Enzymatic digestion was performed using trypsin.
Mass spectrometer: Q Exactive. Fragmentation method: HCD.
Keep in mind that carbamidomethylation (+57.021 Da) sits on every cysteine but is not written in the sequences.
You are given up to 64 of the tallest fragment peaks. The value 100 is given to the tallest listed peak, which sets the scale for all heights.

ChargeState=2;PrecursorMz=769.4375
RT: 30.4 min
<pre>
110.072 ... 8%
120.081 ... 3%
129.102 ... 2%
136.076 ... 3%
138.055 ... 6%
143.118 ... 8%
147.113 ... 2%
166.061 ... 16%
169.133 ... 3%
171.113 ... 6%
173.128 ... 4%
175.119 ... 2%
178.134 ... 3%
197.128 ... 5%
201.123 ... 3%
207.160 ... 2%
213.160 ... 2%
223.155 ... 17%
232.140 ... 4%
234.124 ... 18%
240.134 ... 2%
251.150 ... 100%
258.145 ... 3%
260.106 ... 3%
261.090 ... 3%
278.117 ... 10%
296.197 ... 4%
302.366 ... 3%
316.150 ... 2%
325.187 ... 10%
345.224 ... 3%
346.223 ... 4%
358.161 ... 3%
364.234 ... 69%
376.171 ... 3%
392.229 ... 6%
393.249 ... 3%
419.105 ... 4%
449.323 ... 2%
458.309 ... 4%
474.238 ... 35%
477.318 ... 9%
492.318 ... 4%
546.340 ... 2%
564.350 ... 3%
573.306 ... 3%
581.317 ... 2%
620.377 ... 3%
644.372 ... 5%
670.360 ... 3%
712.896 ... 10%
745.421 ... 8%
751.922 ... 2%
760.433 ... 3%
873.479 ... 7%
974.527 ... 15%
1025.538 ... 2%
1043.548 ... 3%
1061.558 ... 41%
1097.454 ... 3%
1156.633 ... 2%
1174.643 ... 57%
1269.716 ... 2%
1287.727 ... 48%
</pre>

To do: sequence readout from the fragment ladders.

For the precursor at m/z 769.4375 in charge state 2+, the neutral mass is 1536.860 Da.

y-ion ladder, read starting at the C-terminus, from H2O plus a proton (19.018):
y1 175.119: +156.101 = R
y2 232.140: +57.021 = G
y3 345.224: +113.084 = L/I
y4 458.309: +113.085 = L/I
y(n) 644.372: +186.063 = a gap, perhaps W, or A + D, or E + G
y(n) 745.421: +101.049 = T
y(n) 873.479: +128.058 = Q
y(n) 974.527: +101.048 = T
y(n) 1061.558: +87.031 = S
y(n) 1174.643: +113.085 = L/I
y(n) 1287.727: +113.084 = L/I
Going from the last y ion to the whole peptide (MH+): 250.14 = a gap, perhaps H + L/I

For the b series, read from the N-terminus and start from a proton (1.007):
b2 251.150: +250.143 = a gap, perhaps H + L/I
b3 364.234: +113.084 = L/I
b4 477.318: +113.084 = L/I
b5 564.350: +87.032 = S

What the steps support is (250.143 Da)LLSTQT(186.063 Da)LLGR; they leave the rest open. Read L as L or I.

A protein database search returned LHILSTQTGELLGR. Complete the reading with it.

LH weighs 250.143, for the gap of 250.143.
GE weighs 186.064, for the gap of 186.063.
Its calculated mass is 1536.862 Da, and the precursor gives 1536.860.

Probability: 0.99
Explained peaks:
175.119 y1 +R
232.140 y2 +G
345.224 y3 +L
458.309 y4 +L
644.372 y6 +GE
745.421 y7 +T
873.479 y8 +Q
974.527 y9 +T
1061.558 y10 +S
1174.643 y11 +L
1287.727 y12 +I
712.896 y13++ +H
251.150 b2 +LH
364.234 b3 +I
477.318 b4 +L
564.350 b5 +S
1043.548 y10-H2O
1156.633 y11-H2O
1269.716 y12-H2O
346.223 b3-H2O
546.340 b5-H2O
223.155 a2
449.323 a4
760.433 precursor-H2O++
143.118 int. LG-CO
171.113 int. LG
173.128 int. LS-CO
201.123 int. LS
110.072 immonium H